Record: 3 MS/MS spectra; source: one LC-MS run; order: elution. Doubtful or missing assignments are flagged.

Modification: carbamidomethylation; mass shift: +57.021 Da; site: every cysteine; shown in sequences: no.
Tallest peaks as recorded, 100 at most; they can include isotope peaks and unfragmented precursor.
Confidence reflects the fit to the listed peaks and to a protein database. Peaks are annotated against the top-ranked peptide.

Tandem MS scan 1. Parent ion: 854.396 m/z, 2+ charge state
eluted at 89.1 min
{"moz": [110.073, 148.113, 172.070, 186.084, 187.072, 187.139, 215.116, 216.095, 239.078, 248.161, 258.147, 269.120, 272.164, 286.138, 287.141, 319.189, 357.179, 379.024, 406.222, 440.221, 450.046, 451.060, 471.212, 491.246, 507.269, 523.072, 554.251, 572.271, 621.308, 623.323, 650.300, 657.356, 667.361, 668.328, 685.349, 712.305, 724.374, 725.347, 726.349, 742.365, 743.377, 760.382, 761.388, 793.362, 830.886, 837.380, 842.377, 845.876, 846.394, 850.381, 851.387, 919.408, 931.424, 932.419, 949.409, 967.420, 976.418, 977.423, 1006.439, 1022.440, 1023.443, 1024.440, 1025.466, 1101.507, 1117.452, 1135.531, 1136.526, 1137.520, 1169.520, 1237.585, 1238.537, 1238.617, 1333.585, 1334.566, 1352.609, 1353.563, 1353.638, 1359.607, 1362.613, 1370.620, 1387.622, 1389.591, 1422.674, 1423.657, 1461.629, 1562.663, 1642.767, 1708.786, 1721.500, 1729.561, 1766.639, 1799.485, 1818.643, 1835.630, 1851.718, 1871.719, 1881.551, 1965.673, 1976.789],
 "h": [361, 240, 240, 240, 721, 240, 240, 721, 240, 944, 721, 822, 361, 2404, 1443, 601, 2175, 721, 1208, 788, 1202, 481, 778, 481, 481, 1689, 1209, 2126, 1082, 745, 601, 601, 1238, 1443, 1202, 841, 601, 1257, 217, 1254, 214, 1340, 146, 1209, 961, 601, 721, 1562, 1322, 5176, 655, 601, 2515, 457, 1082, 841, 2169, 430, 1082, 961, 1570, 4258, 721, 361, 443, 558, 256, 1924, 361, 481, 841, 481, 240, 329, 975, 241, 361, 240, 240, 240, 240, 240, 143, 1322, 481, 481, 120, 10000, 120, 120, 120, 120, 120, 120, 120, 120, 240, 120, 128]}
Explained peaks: none made
Best match: no reliable match

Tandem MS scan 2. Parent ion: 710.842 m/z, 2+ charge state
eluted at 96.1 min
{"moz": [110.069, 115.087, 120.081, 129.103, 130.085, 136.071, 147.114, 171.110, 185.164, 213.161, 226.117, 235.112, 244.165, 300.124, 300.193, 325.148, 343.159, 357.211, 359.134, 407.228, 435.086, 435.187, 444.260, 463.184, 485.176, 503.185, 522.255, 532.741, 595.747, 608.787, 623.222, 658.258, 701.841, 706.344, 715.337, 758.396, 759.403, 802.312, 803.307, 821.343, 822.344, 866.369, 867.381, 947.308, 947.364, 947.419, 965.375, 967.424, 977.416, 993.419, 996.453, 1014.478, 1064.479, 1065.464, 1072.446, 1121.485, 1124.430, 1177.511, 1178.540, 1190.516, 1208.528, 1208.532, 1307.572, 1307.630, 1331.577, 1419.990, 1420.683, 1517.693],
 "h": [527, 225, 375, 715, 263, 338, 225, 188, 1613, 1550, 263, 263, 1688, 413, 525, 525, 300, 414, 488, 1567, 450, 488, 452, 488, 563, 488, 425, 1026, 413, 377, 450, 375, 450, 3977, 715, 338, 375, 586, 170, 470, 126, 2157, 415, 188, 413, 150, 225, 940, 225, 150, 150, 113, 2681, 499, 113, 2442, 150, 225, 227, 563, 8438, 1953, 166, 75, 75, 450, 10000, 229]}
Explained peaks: none made
Best match: no peptide assigned

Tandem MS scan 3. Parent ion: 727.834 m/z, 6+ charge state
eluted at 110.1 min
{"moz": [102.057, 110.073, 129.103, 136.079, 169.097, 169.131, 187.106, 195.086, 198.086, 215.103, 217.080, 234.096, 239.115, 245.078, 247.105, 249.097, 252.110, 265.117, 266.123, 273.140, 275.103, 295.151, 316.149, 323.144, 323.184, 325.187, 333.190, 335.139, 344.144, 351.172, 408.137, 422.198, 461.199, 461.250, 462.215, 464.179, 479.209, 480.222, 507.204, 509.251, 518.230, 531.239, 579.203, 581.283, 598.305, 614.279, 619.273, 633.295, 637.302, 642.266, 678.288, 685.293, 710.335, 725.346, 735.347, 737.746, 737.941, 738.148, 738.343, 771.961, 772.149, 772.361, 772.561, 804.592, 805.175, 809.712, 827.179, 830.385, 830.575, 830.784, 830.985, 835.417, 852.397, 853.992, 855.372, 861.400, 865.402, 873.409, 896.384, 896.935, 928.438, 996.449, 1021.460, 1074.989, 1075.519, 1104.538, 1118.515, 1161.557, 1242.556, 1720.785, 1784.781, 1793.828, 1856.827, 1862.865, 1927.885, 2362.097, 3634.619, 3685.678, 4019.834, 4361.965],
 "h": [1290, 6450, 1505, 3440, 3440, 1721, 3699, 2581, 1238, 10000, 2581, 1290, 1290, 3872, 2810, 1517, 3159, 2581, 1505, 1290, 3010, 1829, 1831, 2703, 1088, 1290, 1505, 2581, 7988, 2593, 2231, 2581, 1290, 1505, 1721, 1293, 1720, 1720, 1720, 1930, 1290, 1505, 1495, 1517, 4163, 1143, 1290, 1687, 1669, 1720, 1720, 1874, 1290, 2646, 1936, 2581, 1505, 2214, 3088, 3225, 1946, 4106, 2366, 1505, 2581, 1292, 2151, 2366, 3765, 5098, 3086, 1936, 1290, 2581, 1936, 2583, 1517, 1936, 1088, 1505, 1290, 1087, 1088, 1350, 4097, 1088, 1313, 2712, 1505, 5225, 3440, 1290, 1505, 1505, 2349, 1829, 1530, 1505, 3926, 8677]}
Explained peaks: none made
Best match: no peptide assigned

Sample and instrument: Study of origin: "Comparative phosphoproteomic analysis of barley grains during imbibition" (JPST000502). Recorded for this sample: organism: Hordeum vulgare; strain: Golden Promise; material: embryo; extract: phosphopeptide enrichment (HAMMOC, titania). The peptides result from digestion with trypsin. Analysis was carried out on TripleTOF 5600.